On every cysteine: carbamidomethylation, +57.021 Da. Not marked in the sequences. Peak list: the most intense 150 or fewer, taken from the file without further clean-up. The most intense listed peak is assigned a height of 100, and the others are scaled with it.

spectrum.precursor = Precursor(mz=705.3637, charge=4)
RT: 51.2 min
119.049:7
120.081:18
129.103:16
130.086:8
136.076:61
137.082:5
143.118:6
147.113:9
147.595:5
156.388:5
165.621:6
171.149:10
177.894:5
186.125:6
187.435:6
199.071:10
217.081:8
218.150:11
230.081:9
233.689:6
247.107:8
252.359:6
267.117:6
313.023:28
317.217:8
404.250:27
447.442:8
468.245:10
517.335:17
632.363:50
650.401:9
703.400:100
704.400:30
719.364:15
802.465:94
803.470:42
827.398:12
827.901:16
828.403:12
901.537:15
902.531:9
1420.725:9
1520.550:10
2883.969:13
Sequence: GKTILHYMGTSTFSEYTVVADISVAK (99%)
PTMs: none
Theoretical neutral mass: 2817.4259 Da
Explained intensity: 77%
Cleavages seen: 13 of 25
Order not shown by the fragments: G1-K2, T3-H6, Y7-F13, S14-E15, Y16-T17
Fragment assignments: 703.400 y(7)+, 802.465 y(8)+, 136.076 imm. Y, 632.363 y(6)+, 803.470 y(8)+ 13C, 704.400 y(7)+ 13C, 404.250 y(4)+, 120.081 imm. F, 517.335 y(5)+, 129.103 y(1)-H2O+, 827.901 b(15)++ 13C, 719.364 b(13)++, 901.537 y(9)+, 828.403 b(15)++ 13C2, 827.398 b(15)++, 218.150 y(2)+, 199.071 internal SE-H2O, 147.113 y(1)+, 650.401 b(6)+, 317.217 y(3)+, 217.081 internal SE, 130.086 y(1)-NH3+, 186.125 b(2)+

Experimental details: In terms of species, the sample is from Homo sapiens. The protease used was trypsin. The experiment used HCD for fragmentation.